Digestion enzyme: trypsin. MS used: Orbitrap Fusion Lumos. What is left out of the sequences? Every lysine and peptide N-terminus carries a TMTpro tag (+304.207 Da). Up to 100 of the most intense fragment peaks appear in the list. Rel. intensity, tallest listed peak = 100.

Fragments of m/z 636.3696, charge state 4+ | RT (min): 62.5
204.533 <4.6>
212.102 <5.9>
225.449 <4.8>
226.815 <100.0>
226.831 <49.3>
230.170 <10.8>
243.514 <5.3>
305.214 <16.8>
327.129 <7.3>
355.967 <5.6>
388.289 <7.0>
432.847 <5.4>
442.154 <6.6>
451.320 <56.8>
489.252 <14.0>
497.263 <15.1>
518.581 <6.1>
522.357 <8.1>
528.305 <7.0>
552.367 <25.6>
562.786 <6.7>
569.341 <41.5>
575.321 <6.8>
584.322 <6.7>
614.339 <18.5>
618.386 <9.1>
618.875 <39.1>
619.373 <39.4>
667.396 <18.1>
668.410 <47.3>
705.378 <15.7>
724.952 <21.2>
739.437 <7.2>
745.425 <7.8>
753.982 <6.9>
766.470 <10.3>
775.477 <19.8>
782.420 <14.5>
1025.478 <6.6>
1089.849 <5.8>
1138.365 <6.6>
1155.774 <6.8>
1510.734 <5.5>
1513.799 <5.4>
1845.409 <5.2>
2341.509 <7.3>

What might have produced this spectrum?
#1 IDGN[Deamidated]KVVLTPNDDTK - high

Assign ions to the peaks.
212.102 -> int PN, 305.214 -> cleaved tag, 327.129 -> int PND, 442.154 -> int PNDD, 451.320 -> y1, 497.263 -> y6(2+), 552.367 -> y2, 569.341 -> b5(2+), 618.875 -> b6(2+), 619.373 -> b6(2+) isotope, 667.396 -> y3, 668.410 -> b7(2+), 705.378 -> b4, 724.952 -> b8(2+), 766.470 -> b9-H2O(2+), 775.477 -> b9(2+), 782.420 -> y4